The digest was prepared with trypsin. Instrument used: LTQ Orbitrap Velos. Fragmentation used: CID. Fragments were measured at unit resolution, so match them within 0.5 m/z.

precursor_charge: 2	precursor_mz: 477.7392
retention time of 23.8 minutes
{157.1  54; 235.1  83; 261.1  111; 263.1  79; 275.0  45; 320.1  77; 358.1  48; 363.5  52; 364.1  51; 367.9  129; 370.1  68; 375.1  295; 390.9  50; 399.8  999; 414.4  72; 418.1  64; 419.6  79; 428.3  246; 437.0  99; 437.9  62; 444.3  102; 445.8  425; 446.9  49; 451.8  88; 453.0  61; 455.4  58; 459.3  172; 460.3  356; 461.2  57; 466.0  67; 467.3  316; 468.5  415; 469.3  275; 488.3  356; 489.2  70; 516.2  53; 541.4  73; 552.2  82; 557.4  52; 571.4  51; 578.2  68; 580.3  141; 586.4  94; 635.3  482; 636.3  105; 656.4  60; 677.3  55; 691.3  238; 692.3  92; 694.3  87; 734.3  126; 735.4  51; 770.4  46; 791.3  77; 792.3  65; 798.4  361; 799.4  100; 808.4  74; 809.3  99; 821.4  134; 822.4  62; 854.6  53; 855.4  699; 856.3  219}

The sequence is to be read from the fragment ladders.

The precursor m/z of 477.7392 at charge 2+ translates to a neutral mass of 953.464 Da.

y series, read from the C-terminus, starting from water plus a proton (19.018):
y2 261.1: +242.1 = a gap that fits E + L/I, or K/Q + N (order open)
y3 375.1: +114.0 = N
y4 488.3: +113.2 = L/I
y5 635.3: +147.0 = possibly F, or M(+15.99)
y6 798.4: +163.1 = Y
y7 855.4: +57.0 = G
How far from the last y ion to MH+? 99.1 = V

b series (read from the N-terminus; start 1.007, a proton):
b 157.1: +156.1 = a gap that fits R, or G + V (order open)
b 320.1: +163.0 = Y
b 580.3: +260.2 = a gap that fits E + M, or F + L/I, or L/I + M(+15.99), or P + Y (order open)
b 694.3: +114.0 = N
b 808.4: +114.1 = N
Gap between the last b ion and the whole peptide (MH+, less water): 128.1 = K/Q

Result: VGY(147.0 Da)LNN(K/Q), incomplete where a mass is shown. Read L as L or I.

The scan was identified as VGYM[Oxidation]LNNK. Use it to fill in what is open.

147.0 Da is M[Oxidation], whose residues add up to 147.035.
Peptide mass: 953.464 Da (calculated).

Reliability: 0.99
Fragment matches: 157.1 is b2, 261.1 is y2, 320.1 is b3, 358.1 is y3-NH3, 375.1 is y3, 399.8 is y6²⁺, 428.3 is y7²⁺, 468.5 is prec-H2O²⁺, 488.3 is y4, 489.2 is y4 isotope, 552.2 is a5, 580.3 is b5, 635.3 is y5, 636.3 is y5 isotope, 677.3 is b6-NH3, 694.3 is b6, 791.3 is b7-NH3, 798.4 is y6, 799.4 is y6 isotope, 808.4 is b7, 855.4 is y7, 856.3 is y7 isotope